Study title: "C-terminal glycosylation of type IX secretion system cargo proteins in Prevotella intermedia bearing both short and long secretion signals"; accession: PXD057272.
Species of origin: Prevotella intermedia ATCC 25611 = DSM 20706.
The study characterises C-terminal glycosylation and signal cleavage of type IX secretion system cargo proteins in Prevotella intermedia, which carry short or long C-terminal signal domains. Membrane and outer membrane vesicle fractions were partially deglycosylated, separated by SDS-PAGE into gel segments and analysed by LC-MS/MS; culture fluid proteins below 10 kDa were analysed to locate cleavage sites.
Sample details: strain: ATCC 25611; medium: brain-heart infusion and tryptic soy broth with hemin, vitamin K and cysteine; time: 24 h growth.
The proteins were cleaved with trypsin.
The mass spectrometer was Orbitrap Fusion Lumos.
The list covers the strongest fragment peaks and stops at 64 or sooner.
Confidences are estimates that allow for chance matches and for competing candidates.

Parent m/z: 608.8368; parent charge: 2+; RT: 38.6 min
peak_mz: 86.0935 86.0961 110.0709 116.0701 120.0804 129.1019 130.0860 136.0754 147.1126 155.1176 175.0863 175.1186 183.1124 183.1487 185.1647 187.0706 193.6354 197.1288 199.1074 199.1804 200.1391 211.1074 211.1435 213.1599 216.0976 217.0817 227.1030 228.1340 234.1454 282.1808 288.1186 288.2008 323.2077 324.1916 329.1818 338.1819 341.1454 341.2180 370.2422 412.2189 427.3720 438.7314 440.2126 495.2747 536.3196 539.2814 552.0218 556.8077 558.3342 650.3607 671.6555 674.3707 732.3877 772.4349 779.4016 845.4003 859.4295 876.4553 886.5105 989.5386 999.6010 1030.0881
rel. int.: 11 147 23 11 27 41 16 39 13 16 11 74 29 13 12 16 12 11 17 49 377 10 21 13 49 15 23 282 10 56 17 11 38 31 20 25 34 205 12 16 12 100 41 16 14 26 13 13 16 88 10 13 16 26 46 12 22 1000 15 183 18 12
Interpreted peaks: immonium L/I = 86.0961; immonium Y = 136.0754; y1+ = 175.1186; LP-CO internal = 183.1487; PE-CO internal = 199.1074; a2+ = 200.1391; b2-NH3+ = 211.1074; LP internal = 211.1435; PE internal = 227.1030; b2+ = 228.1340; b3-H2O+ = 323.2077; b3-NH3+ = 324.1916; y2+ = 338.1819; PEN internal = 341.1454; b3+ = 341.2180; y7++ = 438.7314; PENV internal = 440.2126; y8++ = 495.2747; y4+ = 536.3196; PENVV internal = 539.2814; y5+ = 650.3607; y6+ = 779.4016; y7-NH3+ = 859.4295; y7+ = 876.4553; y8+ = 989.5386
Sequence: NLLPENVVYR, probability 99%
Monoisotopic mass: 1215.6612 Da
Precursor mass error: -1.7 ppm
Intensity explained: 81%
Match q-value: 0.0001
Neutral mass: 1215.659 Da